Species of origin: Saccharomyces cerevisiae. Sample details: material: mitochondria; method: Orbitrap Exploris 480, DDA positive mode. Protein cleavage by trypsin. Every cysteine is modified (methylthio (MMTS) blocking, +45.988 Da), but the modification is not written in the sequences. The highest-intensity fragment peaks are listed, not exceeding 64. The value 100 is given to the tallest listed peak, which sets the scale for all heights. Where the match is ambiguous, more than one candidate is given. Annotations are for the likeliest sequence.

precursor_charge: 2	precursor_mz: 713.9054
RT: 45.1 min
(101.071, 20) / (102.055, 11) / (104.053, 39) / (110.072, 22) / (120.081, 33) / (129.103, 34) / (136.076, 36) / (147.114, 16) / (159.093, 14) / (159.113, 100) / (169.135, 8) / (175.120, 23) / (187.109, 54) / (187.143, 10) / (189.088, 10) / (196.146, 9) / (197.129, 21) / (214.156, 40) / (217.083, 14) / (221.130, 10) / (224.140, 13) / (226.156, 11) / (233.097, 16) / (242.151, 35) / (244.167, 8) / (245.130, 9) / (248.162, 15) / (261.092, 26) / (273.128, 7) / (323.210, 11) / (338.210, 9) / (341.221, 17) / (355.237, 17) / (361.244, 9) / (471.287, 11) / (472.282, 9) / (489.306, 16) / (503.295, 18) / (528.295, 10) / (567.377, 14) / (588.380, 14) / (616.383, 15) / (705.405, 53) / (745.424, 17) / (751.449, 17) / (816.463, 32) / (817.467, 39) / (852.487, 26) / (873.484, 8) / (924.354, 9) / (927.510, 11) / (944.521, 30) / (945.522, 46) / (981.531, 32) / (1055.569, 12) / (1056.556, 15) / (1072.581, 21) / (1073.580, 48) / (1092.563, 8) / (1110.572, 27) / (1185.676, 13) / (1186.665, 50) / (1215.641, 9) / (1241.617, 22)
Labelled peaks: 175.12 = y1, 503.30 = y4, 616.38 = y5, 745.42 = y6, 816.46 = y7, 944.52 = y8, 1072.58 = y9, 1185.68 = y10, 242.15 = b2, 355.24 = b3, 224.14 = b2-H2O, 338.21 = b3-NH3, 101.07 = a1, 214.16 = a2, 102.06 = Imm-E
Candidate: QLLQQAEISQLR
Chance of being right: 0.99
Calculated mass: 1425.7940 Da; Error: +1.6 ppm; Share of listed intensity explained: 23%; Bond coverage: 8 of 11; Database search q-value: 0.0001; Source protein: Putative metabolite transport protein YDL199C (YDL199C, Q12407); Location: 97-108; Observed mass: 1425.796 Da; Stretches of unproven order: Q1-L2, S9-L11
Likely also present: SVMEETYVQITK [z=2] - 147.11 = y1, 187.11 = b2, 248.16 = y2, 361.24 = y3, 489.31 = y4, 852.49 = y7, 981.53 = y8, 1110.57 = y9, 1241.62 = y10